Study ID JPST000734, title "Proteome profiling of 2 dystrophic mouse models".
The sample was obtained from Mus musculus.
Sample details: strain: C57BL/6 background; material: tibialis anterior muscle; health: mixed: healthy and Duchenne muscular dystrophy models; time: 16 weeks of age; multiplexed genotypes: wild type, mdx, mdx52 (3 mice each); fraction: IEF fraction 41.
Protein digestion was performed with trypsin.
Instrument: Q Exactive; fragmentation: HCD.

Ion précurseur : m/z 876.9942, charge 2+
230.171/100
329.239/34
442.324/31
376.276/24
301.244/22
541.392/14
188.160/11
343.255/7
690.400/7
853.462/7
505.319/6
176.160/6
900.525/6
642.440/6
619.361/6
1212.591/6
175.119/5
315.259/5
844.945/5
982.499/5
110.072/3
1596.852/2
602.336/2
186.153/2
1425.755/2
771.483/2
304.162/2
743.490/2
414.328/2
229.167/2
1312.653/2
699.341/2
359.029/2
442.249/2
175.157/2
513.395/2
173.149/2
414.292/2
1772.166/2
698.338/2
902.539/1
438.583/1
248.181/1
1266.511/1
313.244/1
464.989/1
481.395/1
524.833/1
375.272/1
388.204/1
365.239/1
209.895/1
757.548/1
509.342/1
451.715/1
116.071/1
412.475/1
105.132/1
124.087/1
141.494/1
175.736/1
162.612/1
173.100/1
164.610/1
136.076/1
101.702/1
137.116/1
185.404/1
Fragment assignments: y_1 (376.276), y_2 (505.319), y_3 (619.361), y_4 (690.400), y_5 (853.462), y_6 (982.499), y_8 (1212.591), b_1 (329.239), b_2 (442.324), b_3 (541.392), b_4 (642.440), b_5 (771.483), b_6 (900.525), y_3-NH3 (602.336), a_1 (301.244), a_2 (414.328), a_3 (513.395), a_5 (743.490), imm(Y) (136.076), whole tag (230.171)
Proposed sequence: [TMT6plex]-VIVTEEYANEK[TMT6plex] (very strong)
Modifications: a TMT 6/10/11-plex tag on the N-terminus and a TMT 6/10/11-plex tag on K11; Chemical formula: C73[13C]8H131N15[15N]2O25; Calculated monoisotopic mass: 1751.9711 Da; Bond coverage: 10 of 10; Observed mass: 1751.974 Da